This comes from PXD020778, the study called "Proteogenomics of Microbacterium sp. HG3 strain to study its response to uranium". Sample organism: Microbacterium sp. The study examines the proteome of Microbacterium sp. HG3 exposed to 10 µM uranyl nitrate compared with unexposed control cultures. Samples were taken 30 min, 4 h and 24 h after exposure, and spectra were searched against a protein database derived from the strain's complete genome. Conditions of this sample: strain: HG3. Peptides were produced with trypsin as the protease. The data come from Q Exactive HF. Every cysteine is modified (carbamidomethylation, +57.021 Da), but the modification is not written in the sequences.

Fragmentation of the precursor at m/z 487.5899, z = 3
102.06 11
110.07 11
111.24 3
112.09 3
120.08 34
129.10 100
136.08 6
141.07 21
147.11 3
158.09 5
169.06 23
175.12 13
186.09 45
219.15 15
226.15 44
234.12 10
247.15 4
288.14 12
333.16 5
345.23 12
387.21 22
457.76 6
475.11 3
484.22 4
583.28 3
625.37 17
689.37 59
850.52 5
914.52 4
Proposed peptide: ANFVDPKPQAM[Oxidation]VK (90%)
PTMs: oxidation on M11
Molecular formula: C65H105N17O19S
Calculated mass: 1459.7493 Da
Mass error: -1.0 ppm
Explained intensity: 61%
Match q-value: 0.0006
Order not fixed by the main ion series: A1-N2, V4-D5, P6-K7, P8-V12
Ions assigned: 147.11 y1, 689.37 y6, 914.52 y8, 457.76 y8^2, 186.09 b2, 333.16 b3, 129.10 y1-H2O, 625.37 y6-CH4SO, 850.52 y8-CH4SO, 169.06 b2-NH3, 158.09 a2, 120.08 imm. F